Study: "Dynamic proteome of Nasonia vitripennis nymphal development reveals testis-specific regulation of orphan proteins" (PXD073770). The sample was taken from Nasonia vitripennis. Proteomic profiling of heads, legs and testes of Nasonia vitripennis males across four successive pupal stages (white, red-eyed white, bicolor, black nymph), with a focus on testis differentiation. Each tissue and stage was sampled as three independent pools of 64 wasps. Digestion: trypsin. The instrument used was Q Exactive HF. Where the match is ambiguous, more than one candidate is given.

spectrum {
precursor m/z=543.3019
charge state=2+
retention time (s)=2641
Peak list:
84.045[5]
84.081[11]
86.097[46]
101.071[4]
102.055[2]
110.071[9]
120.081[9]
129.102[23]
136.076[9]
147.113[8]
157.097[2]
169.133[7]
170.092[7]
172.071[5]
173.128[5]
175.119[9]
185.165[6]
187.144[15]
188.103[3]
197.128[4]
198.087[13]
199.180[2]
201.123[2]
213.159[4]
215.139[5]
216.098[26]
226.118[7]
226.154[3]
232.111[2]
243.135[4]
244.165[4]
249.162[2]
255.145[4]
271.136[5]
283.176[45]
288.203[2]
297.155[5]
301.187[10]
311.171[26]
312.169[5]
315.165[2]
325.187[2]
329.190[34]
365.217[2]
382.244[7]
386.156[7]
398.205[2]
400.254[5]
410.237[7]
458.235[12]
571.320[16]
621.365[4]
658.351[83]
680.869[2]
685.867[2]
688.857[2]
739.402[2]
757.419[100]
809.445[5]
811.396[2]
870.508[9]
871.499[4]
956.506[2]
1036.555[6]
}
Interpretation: GGTIVSIEGPR 0.99
Calculated monoisotopic mass: 1084.5877 Da | Matched intensity: 51% | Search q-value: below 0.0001 | Organism: Nasonia vitripennis | Precursor neutral mass: 1084.589 Da | Order taken from the database: G1-T3, I4-V5, G9-P10
Identified fragments: immonium E-H2O (84.045), immonium L/I (86.097), immonium E (102.055), internal-SI-CO (173.128), y1 (175.119), internal-IV-CO (185.165), internal-TI-CO (187.144), a3 (188.103), internal-TI-H2O (197.128), b3-H2O (198.087), internal-SI (201.123), internal-IV (213.159), internal-TI (215.139), b3 (216.098), internal-IE (243.135), y2-NH3 (255.145), b4-H2O (311.171), y3-NH3 (312.169), y3 (329.190), b5-H2O (410.237), y4 (458.235), y5 (571.320), y6 (658.351), b8-H2O (739.402), y8 (870.508)